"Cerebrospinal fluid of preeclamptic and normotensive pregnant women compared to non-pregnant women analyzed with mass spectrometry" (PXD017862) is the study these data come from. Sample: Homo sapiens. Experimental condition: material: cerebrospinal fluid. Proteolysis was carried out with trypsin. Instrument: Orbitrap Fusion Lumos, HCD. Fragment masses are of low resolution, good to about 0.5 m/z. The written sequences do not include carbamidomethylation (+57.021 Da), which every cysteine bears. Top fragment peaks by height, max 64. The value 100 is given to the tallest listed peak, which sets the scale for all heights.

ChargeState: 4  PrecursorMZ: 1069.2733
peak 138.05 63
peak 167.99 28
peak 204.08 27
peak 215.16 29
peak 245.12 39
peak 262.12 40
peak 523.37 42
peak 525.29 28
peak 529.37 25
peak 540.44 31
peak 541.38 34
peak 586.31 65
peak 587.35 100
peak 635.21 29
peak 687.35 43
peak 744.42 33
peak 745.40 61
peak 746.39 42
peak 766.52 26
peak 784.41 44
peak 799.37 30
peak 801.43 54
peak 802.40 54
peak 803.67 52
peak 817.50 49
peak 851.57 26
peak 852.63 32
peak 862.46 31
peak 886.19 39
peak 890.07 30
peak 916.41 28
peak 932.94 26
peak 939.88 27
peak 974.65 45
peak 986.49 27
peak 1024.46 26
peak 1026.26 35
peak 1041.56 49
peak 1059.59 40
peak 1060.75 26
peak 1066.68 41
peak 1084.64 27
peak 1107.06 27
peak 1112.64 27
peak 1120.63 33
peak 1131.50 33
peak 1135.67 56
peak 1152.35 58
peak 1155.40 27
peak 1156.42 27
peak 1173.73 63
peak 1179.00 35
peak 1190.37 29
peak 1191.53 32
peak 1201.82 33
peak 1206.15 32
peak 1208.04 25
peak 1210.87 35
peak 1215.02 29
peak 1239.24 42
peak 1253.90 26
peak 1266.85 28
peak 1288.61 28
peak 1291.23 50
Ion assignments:
262.12: y2 +SR
587.35: y5 +PVQ(+0.98)
745.40: y7 +GT
802.40: y8 +G
1173.73: y11 +EEL
1288.61: y12 +D
851.57: y16(2+)
540.44: b5
817.50: b7 +YN
1131.50: b9 +WQ
799.37: b7-H2O
986.49: b8-NH3
Candidate: QGQIIYNWQGAQSTQDEVAASAILTAQLDEELGGTPVQ(+0.98)SR
Confidence in the match: low
Observed mass: 4273.064 Da